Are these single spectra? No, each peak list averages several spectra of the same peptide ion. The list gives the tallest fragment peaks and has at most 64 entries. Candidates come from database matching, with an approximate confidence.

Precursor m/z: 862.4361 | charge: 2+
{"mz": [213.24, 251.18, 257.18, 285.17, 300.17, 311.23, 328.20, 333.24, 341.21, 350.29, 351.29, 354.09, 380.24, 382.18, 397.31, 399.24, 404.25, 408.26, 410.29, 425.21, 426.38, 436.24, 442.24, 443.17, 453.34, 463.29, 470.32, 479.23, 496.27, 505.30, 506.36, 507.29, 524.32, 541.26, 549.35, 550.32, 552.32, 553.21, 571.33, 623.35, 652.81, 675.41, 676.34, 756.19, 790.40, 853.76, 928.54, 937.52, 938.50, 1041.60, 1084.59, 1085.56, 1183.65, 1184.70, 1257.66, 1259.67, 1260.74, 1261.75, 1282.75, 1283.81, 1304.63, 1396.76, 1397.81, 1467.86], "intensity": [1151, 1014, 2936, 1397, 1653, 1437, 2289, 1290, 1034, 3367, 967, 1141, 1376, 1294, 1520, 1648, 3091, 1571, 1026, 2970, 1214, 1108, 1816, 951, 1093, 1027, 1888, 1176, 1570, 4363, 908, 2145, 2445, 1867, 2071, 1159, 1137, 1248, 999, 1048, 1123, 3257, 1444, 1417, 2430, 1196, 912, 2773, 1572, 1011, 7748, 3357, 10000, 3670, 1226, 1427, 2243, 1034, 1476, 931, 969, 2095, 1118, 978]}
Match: AANANVVFFDGITAGEK (confidence 0.99)
Modified residues: none | Formula: C77H118N20O25 | Monoisotopic mass: 1722.8577 Da | Explained intensity: 60% | Cleavages seen: 11 of 16 | From protein: Leucine-specific-binding protein (livK, P04816) | Location: 187-203 | Protein's organism: Escherichia coli | Order not fixed by the main ion series: A1-N3, G11-I12, G15-K17
Explained peaks: y11 1183.65 | y10 1084.59 | y5 505.30 | y11 iso1 1184.70 | y10 iso1 1085.56 | y7 675.41 | y4 404.25 | b5-17 425.21 | b3 257.18 | y9 937.52 | b6-17 524.32 | y8 790.40 | b4 328.20 | y13 1396.76 | b6 541.26 | b5 442.24 | a4 300.17 | y9 iso1 938.50 | y12 1282.75 | y7 iso1 676.34 | b4-17 311.23 | y3 333.24 | precursor-18^2+ 853.76 | y13 iso1 1397.81 | b7-17 623.35 | y14 1467.86 | y12 iso1 1283.81 | y5 iso1 506.36

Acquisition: The sample is from Escherichia coli. Precursor fragmentation: HCD. Fragment masses are of low resolution, good to about 0.5 m/z.